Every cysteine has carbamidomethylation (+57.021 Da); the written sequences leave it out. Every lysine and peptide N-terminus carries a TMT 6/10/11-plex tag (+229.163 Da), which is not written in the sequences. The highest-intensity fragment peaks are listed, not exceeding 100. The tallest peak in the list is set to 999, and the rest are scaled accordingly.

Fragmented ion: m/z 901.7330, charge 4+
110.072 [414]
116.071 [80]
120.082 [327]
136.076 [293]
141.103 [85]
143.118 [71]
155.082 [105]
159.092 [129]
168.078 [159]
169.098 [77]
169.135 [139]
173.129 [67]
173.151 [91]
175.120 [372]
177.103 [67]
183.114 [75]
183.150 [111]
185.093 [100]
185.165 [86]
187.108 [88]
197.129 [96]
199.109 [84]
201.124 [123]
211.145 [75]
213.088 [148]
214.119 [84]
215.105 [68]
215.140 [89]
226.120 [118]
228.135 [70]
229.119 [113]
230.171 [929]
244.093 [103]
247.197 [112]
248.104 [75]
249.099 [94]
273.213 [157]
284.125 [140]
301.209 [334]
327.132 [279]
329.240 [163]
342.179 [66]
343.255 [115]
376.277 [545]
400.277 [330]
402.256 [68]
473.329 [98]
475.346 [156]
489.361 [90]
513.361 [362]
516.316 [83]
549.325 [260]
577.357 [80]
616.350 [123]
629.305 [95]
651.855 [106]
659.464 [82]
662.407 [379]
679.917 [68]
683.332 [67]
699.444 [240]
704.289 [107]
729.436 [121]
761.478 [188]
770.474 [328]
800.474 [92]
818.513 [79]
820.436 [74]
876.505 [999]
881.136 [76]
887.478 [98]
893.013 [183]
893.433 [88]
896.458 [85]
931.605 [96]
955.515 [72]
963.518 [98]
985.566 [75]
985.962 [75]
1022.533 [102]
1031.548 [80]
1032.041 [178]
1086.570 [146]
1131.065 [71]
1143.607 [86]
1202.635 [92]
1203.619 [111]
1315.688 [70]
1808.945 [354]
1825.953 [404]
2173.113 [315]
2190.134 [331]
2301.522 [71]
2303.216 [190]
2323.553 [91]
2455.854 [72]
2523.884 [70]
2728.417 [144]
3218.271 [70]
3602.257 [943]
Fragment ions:
- 110.072: imm H
- 120.082: imm F
- 175.120: y1
- 230.171: tag ion
- 273.213: a1
- 301.209: b1
- 327.132: int PDN
- 342.179: int NNL
- 402.256: b2
- 516.316: y4
- 549.325: b3
- 662.407: b4
- 761.478: b5
- 820.436: y14(2+)
- 876.505: b6
- 1022.533: y18-18(2+)
- 1031.548: y18(2+)
- 1032.041: y18(2+) 13C
- 1086.570: y19-18(2+)
- 1143.607: y20-17(2+)
- 1202.635: b9
- 1808.945: y16-17
- 1825.953: y16
- 2173.113: y19-17
- 2190.134: y19
- 2303.216: y20
- 2728.417: y24
Best match: ATFIVDPDNVIQHVSVNNLNVGRNP[Oxidation]EEVLR
ID confidence: less likely

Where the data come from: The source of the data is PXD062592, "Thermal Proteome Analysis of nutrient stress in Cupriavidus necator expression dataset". Organism: Cupriavidus necator H16. Sample details: strain: H16; material: cells. Digest: trypsin. Measured on Q Exactive. Note that fragments of known charge are reported as if singly charged.